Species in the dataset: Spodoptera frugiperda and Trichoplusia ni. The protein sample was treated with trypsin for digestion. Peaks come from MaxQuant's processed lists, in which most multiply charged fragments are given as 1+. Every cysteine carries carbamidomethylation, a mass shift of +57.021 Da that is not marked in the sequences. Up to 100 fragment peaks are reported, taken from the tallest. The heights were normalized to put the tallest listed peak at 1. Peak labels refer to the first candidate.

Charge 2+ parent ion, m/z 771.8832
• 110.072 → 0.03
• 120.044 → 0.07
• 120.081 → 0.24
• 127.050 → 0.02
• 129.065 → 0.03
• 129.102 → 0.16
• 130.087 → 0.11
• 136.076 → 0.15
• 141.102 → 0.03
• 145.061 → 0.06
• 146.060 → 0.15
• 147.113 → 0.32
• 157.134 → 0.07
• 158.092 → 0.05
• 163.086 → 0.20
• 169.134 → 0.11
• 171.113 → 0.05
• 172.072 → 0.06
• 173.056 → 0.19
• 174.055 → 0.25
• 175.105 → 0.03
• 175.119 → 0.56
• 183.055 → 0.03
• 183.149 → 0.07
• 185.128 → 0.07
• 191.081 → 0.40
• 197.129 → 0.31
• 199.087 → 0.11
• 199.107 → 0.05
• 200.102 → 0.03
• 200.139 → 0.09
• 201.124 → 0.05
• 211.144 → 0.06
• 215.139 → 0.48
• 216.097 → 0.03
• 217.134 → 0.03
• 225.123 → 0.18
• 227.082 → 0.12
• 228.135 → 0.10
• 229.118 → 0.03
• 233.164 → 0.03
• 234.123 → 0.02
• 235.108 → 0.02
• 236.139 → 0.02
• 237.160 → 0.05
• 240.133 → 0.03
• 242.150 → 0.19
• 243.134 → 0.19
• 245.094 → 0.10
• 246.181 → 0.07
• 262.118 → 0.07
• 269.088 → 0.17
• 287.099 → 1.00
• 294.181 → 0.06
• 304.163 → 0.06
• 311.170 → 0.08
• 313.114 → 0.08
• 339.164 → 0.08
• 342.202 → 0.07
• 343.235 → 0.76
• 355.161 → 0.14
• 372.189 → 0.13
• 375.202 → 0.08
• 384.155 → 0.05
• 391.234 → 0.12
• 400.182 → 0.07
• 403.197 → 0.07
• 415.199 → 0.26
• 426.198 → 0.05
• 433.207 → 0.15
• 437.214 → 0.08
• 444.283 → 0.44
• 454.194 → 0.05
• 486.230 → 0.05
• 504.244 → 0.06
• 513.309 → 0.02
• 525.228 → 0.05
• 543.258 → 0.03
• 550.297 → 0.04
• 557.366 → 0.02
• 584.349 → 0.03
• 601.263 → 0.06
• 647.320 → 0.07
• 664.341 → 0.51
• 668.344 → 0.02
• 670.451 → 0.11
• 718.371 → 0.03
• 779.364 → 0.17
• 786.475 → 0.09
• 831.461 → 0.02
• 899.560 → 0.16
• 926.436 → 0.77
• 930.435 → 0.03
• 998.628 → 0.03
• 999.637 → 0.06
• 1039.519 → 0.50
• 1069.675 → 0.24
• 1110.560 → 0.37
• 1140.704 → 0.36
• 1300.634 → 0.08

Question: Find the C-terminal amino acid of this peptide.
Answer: Residue: arginine (R).

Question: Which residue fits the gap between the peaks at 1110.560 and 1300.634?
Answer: The residue matching the gap of 190.074 is tryptophan (W) with oxidation to kynurenine, residue mass 190.074.

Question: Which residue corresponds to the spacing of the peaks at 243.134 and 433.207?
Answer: Gap: 190.073 | Match: tryptophan (W) with oxidation to kynurenine | Residue mass: 190.074

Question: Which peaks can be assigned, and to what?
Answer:
120.081,F immonium
158.092,y1-NH3
175.119,y1
215.139,a2
225.123,b2-H2O
243.134,b2
375.202,internal LW(+3.99)A
415.199,b3-H2O
433.207,b3
437.214,y3
486.230,b4-H2O
504.244,b4
550.297,y4
647.320,y5-NH3
664.341,y5
779.364,y6
926.436,y7
1039.519,y8
1110.560,y9
1300.634,y10

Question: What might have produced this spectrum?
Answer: ELW(+3.99)AIFDNIFDR (90%)

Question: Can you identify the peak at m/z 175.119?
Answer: Peak at m/z 175.119, assigned y1: the last residue (R), charge 1+.

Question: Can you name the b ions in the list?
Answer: b2, b3 and b4.

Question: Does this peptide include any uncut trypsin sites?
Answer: No missed sites.